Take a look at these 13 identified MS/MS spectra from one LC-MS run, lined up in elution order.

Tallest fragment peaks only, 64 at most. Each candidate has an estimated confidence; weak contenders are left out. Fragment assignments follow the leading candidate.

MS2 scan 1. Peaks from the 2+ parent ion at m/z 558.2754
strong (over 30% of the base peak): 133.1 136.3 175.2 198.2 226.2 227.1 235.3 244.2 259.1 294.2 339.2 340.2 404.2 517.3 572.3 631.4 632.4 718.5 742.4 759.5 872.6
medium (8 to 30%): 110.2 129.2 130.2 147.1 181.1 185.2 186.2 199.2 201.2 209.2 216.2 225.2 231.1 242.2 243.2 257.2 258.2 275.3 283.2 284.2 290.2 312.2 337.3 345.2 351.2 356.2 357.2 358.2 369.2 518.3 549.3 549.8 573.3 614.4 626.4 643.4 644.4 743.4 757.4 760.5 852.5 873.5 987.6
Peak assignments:
ion	m/z
y5	631.4
y1	175.2
y6	759.5
b2-18	226.2
y7	872.6
b2	244.2
b3-17	340.2
b3-18	339.2
y4	517.3
y3	404.2
y5 isotope	632.4
y4^2	259.1
precursor-18^2	549.3
y6 isotope	760.5
y7 isotope	873.5
b3	357.2
a2	216.2
y8	987.6
y2	290.2
Call: QDLQNLNDR, 99%
Mods: none
Formula: C44H74N16O18
Calculated mass: 1114.5367 Da
Precursor error: -0.4 ppm
Intensity explained: 42%
Species: Apis mellifera
Measured neutral mass: 1114.536 Da

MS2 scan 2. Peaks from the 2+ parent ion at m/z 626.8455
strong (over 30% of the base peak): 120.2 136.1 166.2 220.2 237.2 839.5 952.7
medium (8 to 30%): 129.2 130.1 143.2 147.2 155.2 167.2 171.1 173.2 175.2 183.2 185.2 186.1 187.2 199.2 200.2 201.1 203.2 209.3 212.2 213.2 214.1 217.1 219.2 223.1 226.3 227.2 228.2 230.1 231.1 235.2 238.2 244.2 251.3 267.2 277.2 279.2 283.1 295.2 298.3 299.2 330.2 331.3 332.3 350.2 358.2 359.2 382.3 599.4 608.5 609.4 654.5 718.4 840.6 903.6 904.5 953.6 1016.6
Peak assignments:
ion	m/z
b2	237.2
y1	175.2
y8	903.6
b3	350.2
a2	209.3
b2-18	219.2
y9	1016.6
y6	718.4
b3-18	332.3
y8 isotope	904.5
Call: VHIGQPIM(+15.99)SVR, 90%
Mods: oxidation on M8
Formula: C54H93N17O15S
Calculated mass: 1251.6758 Da
Precursor error: +0.5 ppm
Intensity explained: 22%
Species: Apis mellifera
Measured neutral mass: 1251.676 Da

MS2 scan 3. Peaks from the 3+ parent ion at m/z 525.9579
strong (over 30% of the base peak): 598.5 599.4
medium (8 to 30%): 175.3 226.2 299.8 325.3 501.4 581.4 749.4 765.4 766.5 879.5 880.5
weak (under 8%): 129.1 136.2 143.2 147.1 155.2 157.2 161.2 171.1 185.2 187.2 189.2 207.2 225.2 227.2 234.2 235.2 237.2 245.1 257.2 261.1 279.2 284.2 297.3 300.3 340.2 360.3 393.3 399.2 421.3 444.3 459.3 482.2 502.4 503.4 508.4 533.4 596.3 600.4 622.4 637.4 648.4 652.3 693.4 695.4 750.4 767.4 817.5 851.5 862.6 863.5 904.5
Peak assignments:
ion	m/z
y6	598.5
y6 isotope	599.4
y5	501.4
b8	879.5
y1	175.3
b7	765.4
y6^2	299.8
b8 isotope	880.5
y6-17	581.4
y5 isotope	502.4
b4	421.3
b2	185.2
b5	508.4
b6	637.4
b3	284.2
y4	444.3
y2-17	257.2
Call: IAVHSEQNVPGAVVR, 99%
Mods: none
Formula: C68H114N22O21
Calculated mass: 1574.8529 Da
Precursor error: -0.6 ppm
Intensity explained: 54%
Species: Apis mellifera
Measured neutral mass: 1574.852 Da

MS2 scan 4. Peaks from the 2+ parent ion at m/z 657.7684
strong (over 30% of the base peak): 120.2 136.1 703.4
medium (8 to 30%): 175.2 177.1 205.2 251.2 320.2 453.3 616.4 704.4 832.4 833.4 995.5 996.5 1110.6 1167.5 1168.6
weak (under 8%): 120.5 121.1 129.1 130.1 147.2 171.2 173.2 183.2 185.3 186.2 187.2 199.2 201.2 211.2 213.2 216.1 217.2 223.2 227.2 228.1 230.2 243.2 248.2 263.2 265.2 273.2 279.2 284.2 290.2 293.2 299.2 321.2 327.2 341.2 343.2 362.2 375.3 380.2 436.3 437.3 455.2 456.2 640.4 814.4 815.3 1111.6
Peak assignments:
ion	m/z
y5	703.4
Y immonium	136.1
b3	320.2
y1	175.2
y6	832.4
y7	995.5
y9	1167.5
b2	205.2
a2	177.1
y5 isotope	704.4
y9 isotope	1168.6
y6 isotope	833.4
y7 isotope	996.5
y8	1110.6
y3	453.3
y4	616.4
y3-17	436.3
y8 isotope	1111.6
a4	455.2
y2	290.2
y6-18	814.4
y2-17	273.2
Call: FGDYESYYDR, 99%
Mods: none
Formula: C60H75N13O21
Calculated mass: 1313.5200 Da
Precursor error: +1.7 ppm
Intensity explained: 53%
Species: Apis mellifera
Measured neutral mass: 1313.522 Da

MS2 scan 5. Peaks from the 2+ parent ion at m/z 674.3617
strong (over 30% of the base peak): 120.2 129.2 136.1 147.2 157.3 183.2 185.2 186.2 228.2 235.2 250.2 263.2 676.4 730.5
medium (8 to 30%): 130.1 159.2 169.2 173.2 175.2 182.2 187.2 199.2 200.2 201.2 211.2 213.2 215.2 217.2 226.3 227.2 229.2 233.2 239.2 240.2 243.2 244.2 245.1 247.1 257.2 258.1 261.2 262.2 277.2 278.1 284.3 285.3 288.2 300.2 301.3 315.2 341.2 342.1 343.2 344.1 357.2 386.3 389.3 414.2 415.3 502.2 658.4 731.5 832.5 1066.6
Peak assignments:
ion	m/z
b2	185.2
Y immonium	136.1
y1-18	129.2
y1	147.2
a2	157.3
y3	389.3
b3	284.3
y2-18	258.1
Call: LAVYATPENLEK, 90%
Mods: none
Formula: C61H98N14O20
Calculated mass: 1346.7082 Da
Precursor error: +0.5 ppm
Intensity explained: 21%
Species: Apis mellifera
Measured neutral mass: 1346.709 Da

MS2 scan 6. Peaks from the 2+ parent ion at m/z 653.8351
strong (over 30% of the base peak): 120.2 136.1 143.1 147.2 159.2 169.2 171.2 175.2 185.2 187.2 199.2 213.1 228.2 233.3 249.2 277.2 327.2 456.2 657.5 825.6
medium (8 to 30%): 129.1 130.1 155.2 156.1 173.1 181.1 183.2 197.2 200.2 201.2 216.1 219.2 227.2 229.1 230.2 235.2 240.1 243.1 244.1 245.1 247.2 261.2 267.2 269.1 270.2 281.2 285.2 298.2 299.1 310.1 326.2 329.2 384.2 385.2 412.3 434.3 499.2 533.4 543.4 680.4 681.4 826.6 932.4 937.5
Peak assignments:
ion	m/z
a2	143.1
F immonium	120.2
b2	171.2
y1	147.2
y1-18	129.1
y4	434.3
y3-18	329.2
y6	680.4
y5	533.4
Call: GIDNNIFVSAEK, 90%
Mods: none
Formula: C57H91N15O20
Calculated mass: 1305.6565 Da
Precursor error: -0.6 ppm
Intensity explained: 17%
Species: Apis mellifera
Measured neutral mass: 1305.656 Da

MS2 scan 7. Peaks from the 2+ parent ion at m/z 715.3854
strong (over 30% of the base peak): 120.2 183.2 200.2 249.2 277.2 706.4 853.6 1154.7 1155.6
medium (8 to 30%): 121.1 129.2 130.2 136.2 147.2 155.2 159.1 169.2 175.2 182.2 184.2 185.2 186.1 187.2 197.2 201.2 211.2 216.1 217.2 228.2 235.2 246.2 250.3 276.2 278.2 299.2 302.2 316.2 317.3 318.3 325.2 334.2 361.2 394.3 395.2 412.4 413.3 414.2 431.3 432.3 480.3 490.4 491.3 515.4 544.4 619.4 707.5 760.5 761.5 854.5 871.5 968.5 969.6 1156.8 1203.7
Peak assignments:
ion	m/z
a2	200.2
precursor-18^2	706.4
y1-18	129.2
y1	147.2
b2-17	211.2
y4	431.3
y4-18	413.3
b2 or y2-18	228.2
y3	317.3
b3-17	325.2
y7	760.5
y5	544.4
y2	246.2
y8-17	871.5
y3-18	299.2
Call: QVNSLQSELNAVK, 99%
Mods: none
Formula: C60H104N18O22
Calculated mass: 1428.7573 Da
Precursor error: -0.7 ppm
Intensity explained: 21%
Species: Apis mellifera
Measured neutral mass: 1428.756 Da

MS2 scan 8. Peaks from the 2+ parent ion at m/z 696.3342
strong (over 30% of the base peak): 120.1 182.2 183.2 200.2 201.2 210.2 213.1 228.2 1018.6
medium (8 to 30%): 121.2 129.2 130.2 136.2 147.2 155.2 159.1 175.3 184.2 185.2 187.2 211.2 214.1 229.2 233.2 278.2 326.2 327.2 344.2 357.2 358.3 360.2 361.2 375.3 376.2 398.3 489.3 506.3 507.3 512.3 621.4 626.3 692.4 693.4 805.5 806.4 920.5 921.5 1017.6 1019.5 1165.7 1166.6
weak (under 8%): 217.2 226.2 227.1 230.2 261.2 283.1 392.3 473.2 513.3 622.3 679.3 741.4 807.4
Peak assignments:
ion	m/z
a2	200.2
F immonium	120.1
b2	228.2
b2-18	210.2
b3-17	358.3
b3-18	357.2
y4	506.3
y1	147.2
y1-18	129.2
b3	375.3
y5	621.4
y9	1017.6
y6	692.4
y7	805.5
y4-17	489.3
y2	278.2
y8	920.5
y3	392.3
y2-17	261.2
y5 isotope	622.3
Call: QVFPDLADNNMK, 99%
Mods: none
Formula: C60H94N16O20S
Calculated mass: 1390.6551 Da
Precursor error: -0.9 ppm
Intensity explained: 43%
Species: Apis mellifera
Measured neutral mass: 1390.654 Da

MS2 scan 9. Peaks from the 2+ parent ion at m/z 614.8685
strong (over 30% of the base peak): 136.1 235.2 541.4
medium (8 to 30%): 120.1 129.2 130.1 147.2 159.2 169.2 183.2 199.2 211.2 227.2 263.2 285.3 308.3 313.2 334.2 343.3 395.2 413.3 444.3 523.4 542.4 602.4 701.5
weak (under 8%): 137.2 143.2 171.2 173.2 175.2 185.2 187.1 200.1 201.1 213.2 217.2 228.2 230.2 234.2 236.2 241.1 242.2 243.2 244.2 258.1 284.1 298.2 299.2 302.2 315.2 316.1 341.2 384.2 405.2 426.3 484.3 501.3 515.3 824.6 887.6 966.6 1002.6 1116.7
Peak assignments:
ion	m/z
y5	541.4
a2	235.2
b2	263.2
y5 isotope	542.4
y5-18	523.4
y1-17	130.1
b3	334.2
y1-18	129.2
y4	444.3
y1	147.2
y2-17	217.2
y10	966.6
y4-18	426.3
y8	824.6
b4	405.2
y2	234.2
Call: YVAAGLIPPLSK, 99%
Mods: none
Formula: C59H97N13O15
Calculated mass: 1227.7227 Da
Precursor error: -0.2 ppm
Intensity explained: 43%
Species: Apis mellifera
Measured neutral mass: 1227.722 Da

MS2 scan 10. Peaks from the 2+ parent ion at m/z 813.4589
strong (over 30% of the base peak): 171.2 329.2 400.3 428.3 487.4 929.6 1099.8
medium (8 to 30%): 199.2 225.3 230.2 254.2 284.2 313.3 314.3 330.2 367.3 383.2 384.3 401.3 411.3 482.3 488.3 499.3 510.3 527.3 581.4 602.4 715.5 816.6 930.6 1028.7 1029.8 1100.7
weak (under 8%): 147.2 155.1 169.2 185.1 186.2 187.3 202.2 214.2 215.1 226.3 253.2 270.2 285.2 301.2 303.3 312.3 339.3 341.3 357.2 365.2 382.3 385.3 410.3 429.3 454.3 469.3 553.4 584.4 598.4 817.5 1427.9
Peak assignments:
ion	m/z
y4	400.3
a2	171.2
y5	487.4
y11	1099.8
y9	929.6
b4	428.3
y4-17	383.2
y8	816.6
b2	199.2
y10	1028.7
a5	499.3
b3	314.3
y11 isotope	1100.7
b5	527.3
y6	602.4
y7	715.5
y9 isotope	930.6
y4 isotope	401.3
b6-17	581.4
b4-17	411.3
y5 isotope	488.3
y10 isotope	1029.8
y4-17 isotope	384.3
b5-17	510.3
b6	598.4
y5-18	469.3
y8 isotope	817.5
y4-18	382.3
y14	1427.9
y1	147.2
y3	303.3
b4 isotope	429.3
y6-18	584.4
b4-18	410.3
Call: VVDNVAVLTLDSPGVK, 99%
Mods: none
Formula: C72H124N18O24
Calculated mass: 1624.9036 Da
Precursor error: -0.2 ppm
Intensity explained: 70%
Species: Apis mellifera
Measured neutral mass: 1624.903 Da

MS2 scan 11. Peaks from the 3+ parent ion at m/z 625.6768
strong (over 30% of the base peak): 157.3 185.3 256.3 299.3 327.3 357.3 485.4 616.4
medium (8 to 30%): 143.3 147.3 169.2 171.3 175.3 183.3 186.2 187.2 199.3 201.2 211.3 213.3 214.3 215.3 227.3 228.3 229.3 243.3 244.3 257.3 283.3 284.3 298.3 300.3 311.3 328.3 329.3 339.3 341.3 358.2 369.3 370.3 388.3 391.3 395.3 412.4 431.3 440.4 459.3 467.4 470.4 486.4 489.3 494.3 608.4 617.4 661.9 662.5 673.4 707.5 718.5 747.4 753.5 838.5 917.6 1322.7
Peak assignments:
ion	m/z
y5	485.4
b2	185.3
b3	256.3
y6	616.4
a2	157.3
b4	327.3
a4	299.3
y5 isotope	486.4
y4	388.3
y7	753.5
y1	147.3
a3	228.3
y5-18	467.4
y6 isotope	617.4
b5	440.4
y5^2	243.3
a5	412.4
y13^2	661.9
y14^2	718.5
y13	1322.7
Call: LAAAILGGVDQIHMPPGSK, 99%
Mods: none
Formula: C83H139N23O24S
Calculated mass: 1874.0084 Da
Precursor error: +0.1 ppm
Intensity explained: 52%
Species: Apis mellifera
Measured neutral mass: 1874.009 Da

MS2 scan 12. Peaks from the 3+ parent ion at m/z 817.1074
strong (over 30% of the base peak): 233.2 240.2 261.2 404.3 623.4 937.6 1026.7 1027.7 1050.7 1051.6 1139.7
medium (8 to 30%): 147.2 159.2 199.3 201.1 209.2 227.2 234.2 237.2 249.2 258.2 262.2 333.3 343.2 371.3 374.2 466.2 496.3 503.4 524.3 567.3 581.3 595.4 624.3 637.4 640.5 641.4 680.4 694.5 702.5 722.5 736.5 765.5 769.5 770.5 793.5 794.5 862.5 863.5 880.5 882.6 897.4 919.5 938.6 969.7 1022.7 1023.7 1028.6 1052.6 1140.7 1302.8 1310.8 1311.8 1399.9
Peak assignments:
ion	m/z
b11	1050.7
y10	1026.7
b11 isotope	1051.6
y10 isotope	1027.7
b10	937.6
b3-18	240.2
y4	404.3
y6-17	623.4
y11	1139.7
y6	640.5
a11	1022.7
b8	793.5
y7	769.5
b10 isotope	938.6
b10-18	919.5
b13	1310.8
y1	147.2
y15^3	524.3
b3	258.2
a7	694.5
y5	503.4
b9-18	862.5
b9	880.5
y11 isotope	1140.7
b13 isotope	1311.8
y9	969.7
y8	882.6
b7	722.5
y13	1399.9
b4	371.3
y7 isotope	770.5
y6 isotope	641.4
a8	765.5
b9-18 isotope	863.5
b6-18	567.3
b8 isotope	794.5
y3	333.3
y12	1302.8
y6-17 isotope	624.3
Call: GSLIVDHASGLPYIGSIEHVASVK, 99%
Mods: none
Formula: C110H177N29O34
Calculated mass: 2448.3013 Da
Precursor error: -0.4 ppm
Intensity explained: 71%
Species: Apis mellifera
Measured neutral mass: 2448.300 Da

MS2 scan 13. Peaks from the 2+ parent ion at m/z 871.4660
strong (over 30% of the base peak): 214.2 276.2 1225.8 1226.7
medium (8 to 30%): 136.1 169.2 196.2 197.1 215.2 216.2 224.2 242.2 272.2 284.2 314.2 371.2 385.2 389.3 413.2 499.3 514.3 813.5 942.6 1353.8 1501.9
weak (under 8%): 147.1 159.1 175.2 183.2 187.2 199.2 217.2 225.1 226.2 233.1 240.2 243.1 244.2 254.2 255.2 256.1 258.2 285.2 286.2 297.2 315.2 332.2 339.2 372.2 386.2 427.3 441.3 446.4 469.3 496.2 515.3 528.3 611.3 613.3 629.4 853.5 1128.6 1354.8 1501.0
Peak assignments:
ion	m/z
y10	1225.8
y10 isotope	1226.7
a2	214.2
y4	514.3
b2	242.2
b2-18	224.2
y11	1353.8
y3	385.2
b3-18	371.2
y7	813.5
y8	942.6
y2	272.2
b4-18	499.3
b3	389.3
y4 isotope	515.3
y9	1128.6
y2-18	254.2
y10^2	613.3
y11 isotope	1354.8
y5	629.4
W immonium	159.1
y1	175.2
Call: QIFKPWEIADELPR, 99%
Mods: none
Formula: C82H124N20O22
Calculated mass: 1740.9199 Da
Precursor error: -1.4 ppm
Intensity explained: 55%
Species: Apis mellifera
Measured neutral mass: 1740.917 Da

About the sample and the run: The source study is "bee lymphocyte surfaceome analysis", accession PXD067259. The sample was prepared from Apis mellifera. Sample conditions: material: hemocytes; extract: cell-surface tryptic shaving peptides. enzyme=trypsin. Fragmentation by HCD; spectra measured on Orbitrap Exploris 240. Fragment masses are of low resolution, good to about 0.5 m/z.